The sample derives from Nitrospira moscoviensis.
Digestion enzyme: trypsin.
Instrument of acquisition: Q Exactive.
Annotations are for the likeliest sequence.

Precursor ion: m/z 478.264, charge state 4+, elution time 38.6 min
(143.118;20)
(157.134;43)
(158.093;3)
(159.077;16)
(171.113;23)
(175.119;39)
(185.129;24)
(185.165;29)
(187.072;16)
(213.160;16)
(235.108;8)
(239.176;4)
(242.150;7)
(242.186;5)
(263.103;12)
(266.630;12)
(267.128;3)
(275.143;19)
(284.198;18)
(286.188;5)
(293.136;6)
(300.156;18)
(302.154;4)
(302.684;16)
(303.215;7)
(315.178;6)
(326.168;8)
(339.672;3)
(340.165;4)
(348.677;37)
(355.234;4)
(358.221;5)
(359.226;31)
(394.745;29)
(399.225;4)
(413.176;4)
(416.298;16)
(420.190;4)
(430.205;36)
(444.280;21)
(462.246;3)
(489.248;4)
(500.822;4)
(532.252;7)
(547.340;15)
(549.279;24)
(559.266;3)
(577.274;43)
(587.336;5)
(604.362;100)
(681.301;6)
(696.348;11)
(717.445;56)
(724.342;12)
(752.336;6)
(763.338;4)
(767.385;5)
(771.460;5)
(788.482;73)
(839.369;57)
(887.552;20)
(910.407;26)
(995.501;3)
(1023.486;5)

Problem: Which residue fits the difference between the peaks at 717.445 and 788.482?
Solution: Difference 71.037, in line with alanine (A) (residue mass 71.037).

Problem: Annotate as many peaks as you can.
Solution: 143.118 int VA-CO; 157.134 int AL-CO; 158.093 b3 2+; 159.077 b2; 171.113 int VA; 175.119 y1; 185.129 int AL; 185.165 int LV-CO; 187.072 int DA; 213.160 int LV; 235.108 int DF-CO; 242.150 int ALG; 242.186 int LK; 263.103 int DF; 284.198 int ALV; 286.188 y2-NH3; 300.156 int DAL; 302.154 int LGM; 302.684 y5 2+; 303.215 y2; 315.178 b3; 355.234 int ALVA; 359.226 y6 2+; 394.745 y7 2+; 399.225 int DALV; 413.176 b4-NH3; 416.298 y3; 420.190 b7 2+; 430.205 b4; 444.280 y8 2+; 500.822 y9 2+; 547.340 y4; 549.279 a5; 559.266 b5-H2O; 577.274 b5; 587.336 y5-NH3; 604.362 y5; 696.348 a6; 717.445 y6; 724.342 b6; 771.460 y7-NH3; 788.482 y7; 839.369 b7; 887.552 y8; 910.407 b8; 995.501 a9; 1023.486 b9

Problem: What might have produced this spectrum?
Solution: SARDFFDALVALGMLKR
Conf.: confident, 99%

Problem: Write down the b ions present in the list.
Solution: b2, b3, b4, b5, b6, b7, b8 and b9.

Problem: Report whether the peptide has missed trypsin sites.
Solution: Number missed: 2, directly after R3 and K16.

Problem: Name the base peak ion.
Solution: The m/z 604.362 peak is y5, meaning the last 5 residues (GMLKR), charge 1+.